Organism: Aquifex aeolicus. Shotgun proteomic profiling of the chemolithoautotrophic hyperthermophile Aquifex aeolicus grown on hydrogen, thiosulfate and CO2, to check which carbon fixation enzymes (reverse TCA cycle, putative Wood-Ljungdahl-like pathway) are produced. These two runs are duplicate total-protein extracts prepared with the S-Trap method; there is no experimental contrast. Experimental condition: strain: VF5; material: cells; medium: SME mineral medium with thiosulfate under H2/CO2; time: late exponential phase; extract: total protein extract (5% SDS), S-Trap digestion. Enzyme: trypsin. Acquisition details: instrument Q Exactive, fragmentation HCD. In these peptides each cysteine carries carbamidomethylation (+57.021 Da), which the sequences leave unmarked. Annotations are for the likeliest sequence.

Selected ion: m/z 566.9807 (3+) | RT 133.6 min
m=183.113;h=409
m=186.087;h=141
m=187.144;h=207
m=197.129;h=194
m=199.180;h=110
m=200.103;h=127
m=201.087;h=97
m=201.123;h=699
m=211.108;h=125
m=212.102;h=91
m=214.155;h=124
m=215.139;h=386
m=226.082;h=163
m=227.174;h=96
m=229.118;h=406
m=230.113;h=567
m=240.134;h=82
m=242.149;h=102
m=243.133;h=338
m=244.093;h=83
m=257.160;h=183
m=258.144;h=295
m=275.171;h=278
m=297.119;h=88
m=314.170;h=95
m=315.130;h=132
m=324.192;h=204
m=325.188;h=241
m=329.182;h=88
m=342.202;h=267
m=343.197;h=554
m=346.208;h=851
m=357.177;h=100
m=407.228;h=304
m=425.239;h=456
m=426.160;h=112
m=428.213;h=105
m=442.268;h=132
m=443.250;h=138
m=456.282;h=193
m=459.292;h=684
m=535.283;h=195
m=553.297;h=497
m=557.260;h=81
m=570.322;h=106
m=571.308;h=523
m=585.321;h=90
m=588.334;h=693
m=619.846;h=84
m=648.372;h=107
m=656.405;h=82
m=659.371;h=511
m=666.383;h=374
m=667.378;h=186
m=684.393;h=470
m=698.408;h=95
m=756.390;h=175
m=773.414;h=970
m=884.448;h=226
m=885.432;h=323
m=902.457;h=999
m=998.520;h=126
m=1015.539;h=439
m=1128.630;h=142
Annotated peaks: y2 +QK at 275.171; y3 +A at 346.208; y4 +I at 459.292; y5 +E at 588.334; y6 +A at 659.371; y7 +N at 773.414; y8 +E at 902.457; y9 +L at 1015.539; y10 +I at 1128.630; b2 +EV at 229.118; b3 +L at 342.202; b4 +T at 443.250; b5 +Q at 571.308; b6 +I at 684.393; y2-H2O at 257.160; y2-NH3 at 258.144; y3-NH3 at 329.182; y4-NH3 at 442.268; y5-H2O at 570.322; y7-NH3 at 756.390; y8-H2O at 884.448; y8-NH3 at 885.432; y9-NH3 at 998.520; y11-H2O²⁺ at 619.846; b2-H2O at 211.108; b3-H2O at 324.192; b4-H2O at 425.239; b5-H2O at 553.297; b6-H2O at 666.383; a2 at 201.123; int(NA) at 186.087; int(LT-CO) at 187.144; int(LT-H2O) at 197.129; int(IL-CO) at 199.180; int(AQ) at 200.103; int(AE) at 201.087; int(TQ-H2O) at 212.102; int(QI-CO) at 214.155; int(LT) at 215.139; int(EN-H2O) at 226.082; int(IL) at 227.174; int(TQ) at 230.113; int(QI) at 242.149; int(LE) at 243.133; int(EN) at 244.093; int(ENA-H2O) at 297.119; int(AEI) at 314.170; int(ENA) at 315.130; int(LTQ-H2O) at 325.188; int(LTQ) at 343.197; int(LEN) at 357.177; int(LENA) at 428.213; int(LTQI) at 456.282
Interpretation: EVLTQILENAEIAQK, probability 99%
Modifications: none; Monoisotopic mass: 1697.9200 Da; Explained intensity: 90%; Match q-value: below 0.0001; Taxon: Aquifex aeolicus; Measured neutral mass: 1697.920 Da